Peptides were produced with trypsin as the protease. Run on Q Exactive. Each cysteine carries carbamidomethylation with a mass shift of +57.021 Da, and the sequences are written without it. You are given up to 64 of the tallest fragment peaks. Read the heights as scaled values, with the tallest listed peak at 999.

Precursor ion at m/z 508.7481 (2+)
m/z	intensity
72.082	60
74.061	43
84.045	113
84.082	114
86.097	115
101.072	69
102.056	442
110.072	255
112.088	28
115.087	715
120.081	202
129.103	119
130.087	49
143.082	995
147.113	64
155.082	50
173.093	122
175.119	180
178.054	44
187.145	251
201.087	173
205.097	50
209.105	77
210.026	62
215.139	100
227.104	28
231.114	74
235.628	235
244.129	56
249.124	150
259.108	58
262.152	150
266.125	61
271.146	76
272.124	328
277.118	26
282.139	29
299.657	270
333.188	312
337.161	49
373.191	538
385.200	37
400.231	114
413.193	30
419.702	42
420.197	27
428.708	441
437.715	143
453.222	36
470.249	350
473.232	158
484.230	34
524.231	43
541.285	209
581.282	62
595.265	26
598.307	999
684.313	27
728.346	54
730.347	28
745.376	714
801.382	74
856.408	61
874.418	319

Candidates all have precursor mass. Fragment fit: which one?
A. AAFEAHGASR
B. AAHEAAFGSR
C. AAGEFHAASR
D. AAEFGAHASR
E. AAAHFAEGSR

The answer is AAEFGAHASR, option D.

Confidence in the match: confident
What each peak is: 175.119 (y1), 262.152 (y2), 333.188 (y3), 470.249 (y4), 541.285 (y5), 271.146 (y5++), 598.307 (y6), 299.657 (y6++), 745.376 (y7), 373.191 (y7++), 874.418 (y8), 437.715 (y8++), 473.232 (y9++), 143.082 (b2), 272.124 (b3), 684.313 (b7), 453.222 (y4-NH3), 581.282 (y6-NH3), 728.346 (y7-NH3), 856.408 (y8-H2O), 428.708 (y8-H2O++), 115.087 (a2), 244.129 (a3), 173.093 (int(AE-CO)), 201.087 (int(AE)), 205.097 (int(FG)), 209.105 (int(AH)), 249.124 (int(EF-CO)), 259.108 (int(EF-H2O)), 266.125 (int(GAH)), 277.118 (int(EF)), 337.161 (int(GAHA)), 413.193 (int(FGAH)), 84.045 (E-H2O immonium), 102.056 (E immonium), 110.072 (H immonium), 112.088 (R-NH3 immonium), 120.081 (F immonium)